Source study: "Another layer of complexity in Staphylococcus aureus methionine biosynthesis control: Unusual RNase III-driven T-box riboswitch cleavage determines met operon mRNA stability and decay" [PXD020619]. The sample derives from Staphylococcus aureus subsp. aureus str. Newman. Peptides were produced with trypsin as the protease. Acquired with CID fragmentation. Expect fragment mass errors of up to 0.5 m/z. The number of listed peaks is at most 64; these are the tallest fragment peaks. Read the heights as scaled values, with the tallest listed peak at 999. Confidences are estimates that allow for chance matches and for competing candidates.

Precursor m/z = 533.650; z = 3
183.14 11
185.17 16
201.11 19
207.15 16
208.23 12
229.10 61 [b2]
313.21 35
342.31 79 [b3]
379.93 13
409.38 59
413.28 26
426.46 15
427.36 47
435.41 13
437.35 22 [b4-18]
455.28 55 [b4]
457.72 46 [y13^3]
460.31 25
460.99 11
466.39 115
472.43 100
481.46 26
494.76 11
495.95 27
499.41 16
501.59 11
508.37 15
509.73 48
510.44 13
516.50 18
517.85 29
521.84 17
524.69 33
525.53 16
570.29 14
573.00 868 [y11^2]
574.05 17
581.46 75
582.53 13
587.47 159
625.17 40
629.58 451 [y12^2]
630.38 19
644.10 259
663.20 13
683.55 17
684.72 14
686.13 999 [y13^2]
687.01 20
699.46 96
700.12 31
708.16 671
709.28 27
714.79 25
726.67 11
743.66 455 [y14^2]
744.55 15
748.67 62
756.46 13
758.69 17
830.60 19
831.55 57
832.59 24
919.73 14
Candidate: LDLIAGEEGLSK(+8.01)PIK(+8.01) - 99%
Calculated mass: 1597.9262 Da; Intensity explained: 54%; Backbone bonds with an ion: 4 of 14; Protein: HPr kinase/phosphorylase (hprK, A6QF68); Residues the ladder does not order: A5-K15